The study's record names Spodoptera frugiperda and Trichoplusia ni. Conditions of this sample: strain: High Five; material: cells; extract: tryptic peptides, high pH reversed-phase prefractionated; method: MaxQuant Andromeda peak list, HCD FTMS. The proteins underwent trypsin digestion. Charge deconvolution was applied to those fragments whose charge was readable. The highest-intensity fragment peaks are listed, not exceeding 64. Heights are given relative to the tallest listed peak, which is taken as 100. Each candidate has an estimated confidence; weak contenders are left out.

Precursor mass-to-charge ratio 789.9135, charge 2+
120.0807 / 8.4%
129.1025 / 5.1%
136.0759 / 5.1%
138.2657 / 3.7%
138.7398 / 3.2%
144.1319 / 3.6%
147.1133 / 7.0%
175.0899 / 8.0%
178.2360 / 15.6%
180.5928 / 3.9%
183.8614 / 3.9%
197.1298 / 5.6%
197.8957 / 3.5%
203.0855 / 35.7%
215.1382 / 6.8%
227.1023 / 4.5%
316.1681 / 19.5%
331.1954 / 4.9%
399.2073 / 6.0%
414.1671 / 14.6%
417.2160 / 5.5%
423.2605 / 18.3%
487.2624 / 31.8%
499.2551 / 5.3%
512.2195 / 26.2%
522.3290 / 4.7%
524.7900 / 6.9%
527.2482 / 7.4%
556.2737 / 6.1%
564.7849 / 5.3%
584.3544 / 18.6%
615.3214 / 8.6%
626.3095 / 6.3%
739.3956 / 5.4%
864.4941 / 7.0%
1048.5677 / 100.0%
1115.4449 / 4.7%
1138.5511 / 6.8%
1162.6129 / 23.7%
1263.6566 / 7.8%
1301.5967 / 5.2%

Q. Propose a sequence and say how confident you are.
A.
#1 MALTNPSNDLVLYK	almost certain, 99%

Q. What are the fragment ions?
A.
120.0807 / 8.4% none
129.1025 / 5.1% y1-18
136.0759 / 5.1% imm. Y
138.2657 / 3.7% none
138.7398 / 3.2% none
144.1319 / 3.6% none
147.1133 / 7.0% y1
175.0899 / 8.0% a2
178.2360 / 15.6% none
180.5928 / 3.9% none
183.8614 / 3.9% none
197.1298 / 5.6% int. LT-18
197.8957 / 3.5% none
203.0855 / 35.7% b2
215.1382 / 6.8% int. LT
227.1023 / 4.5% none
316.1681 / 19.5% b3
331.1954 / 4.9% none
399.2073 / 6.0% b4-18
414.1671 / 14.6% none
417.2160 / 5.5% b4
423.2605 / 18.3% y3
487.2624 / 31.8% none
499.2551 / 5.3% none
512.2195 / 26.2% none
522.3290 / 4.7% y4
524.7900 / 6.9% y9(2+)
527.2482 / 7.4% int. PSNDL
556.2737 / 6.1% none
564.7849 / 5.3% none
584.3544 / 18.6% none
615.3214 / 8.6% none
626.3095 / 6.3% none
739.3956 / 5.4% none
864.4941 / 7.0% y7
1048.5677 / 100.0% y9
1115.4449 / 4.7% none
1138.5511 / 6.8% b11-18
1162.6129 / 23.7% y10
1263.6566 / 7.8% y11
1301.5967 / 5.2% none

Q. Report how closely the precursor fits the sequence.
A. Against the calculated m/z of 789.9134, the error is +0.1 ppm.

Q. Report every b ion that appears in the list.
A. b2, b3 and b4.